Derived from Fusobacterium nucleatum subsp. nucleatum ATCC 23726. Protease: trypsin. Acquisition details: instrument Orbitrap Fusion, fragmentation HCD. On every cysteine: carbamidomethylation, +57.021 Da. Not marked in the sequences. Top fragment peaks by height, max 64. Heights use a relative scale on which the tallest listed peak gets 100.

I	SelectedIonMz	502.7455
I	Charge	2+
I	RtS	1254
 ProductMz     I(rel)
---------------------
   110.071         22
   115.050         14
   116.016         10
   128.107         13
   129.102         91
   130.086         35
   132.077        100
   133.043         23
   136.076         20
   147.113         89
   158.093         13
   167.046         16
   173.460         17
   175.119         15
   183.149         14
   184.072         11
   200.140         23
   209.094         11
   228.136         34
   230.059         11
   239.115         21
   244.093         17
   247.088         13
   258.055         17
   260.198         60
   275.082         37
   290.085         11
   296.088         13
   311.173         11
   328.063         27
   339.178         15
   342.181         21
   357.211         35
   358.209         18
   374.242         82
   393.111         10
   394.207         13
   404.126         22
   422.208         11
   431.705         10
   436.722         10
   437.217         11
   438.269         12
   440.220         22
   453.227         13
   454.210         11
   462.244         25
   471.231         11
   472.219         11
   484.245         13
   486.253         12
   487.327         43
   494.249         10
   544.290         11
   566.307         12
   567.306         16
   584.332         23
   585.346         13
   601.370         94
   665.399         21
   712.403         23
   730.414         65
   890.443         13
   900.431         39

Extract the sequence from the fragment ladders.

The precursor, m/z 502.7455 with charge state 2+, has neutral mass 1003.476 Da.

y ladder, starting at 19.018 for water plus a proton, read from the C-terminus:
y1 147.113: +128.095 = K
y2 260.198: +113.085 = L/I
y3 374.242: +114.044 = N
y4 487.327: +113.085 = L/I
y5 601.370: +114.043 = N
y6 730.414: +129.044 = E
y7 890.443: +160.029 = C(+57.02)
From the last y ion to the intact peptide (MH+): 114.04 = N

With a proton (1.007) as the starting point, the b ladder from the N-terminus reads:
b2 275.082: +274.075 = a gap consistent with C(+57.02) + N
b3 404.126: +129.044 = E

The matching peptide is NCENINLK; 1003.476 Da is its calculated mass. The ladders do not distinguish L from I.

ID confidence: near certain, 99%
Annotated peaks:
147.11	y1
260.20	y2
374.24	y3
487.33	y4
601.37	y5
730.41	y6
890.44	y7
275.08	b2
404.13	b3
129.10	y1-H2O
130.09	y1-NH3
712.40	y6-H2O
436.72	y7-H2O++
437.22	y7-NH3++
258.06	b2-NH3
247.09	a2
200.14	NI-CO internal
228.14	NI internal
244.09	EN internal
342.18	NIN internal
133.04	imm. C(cam)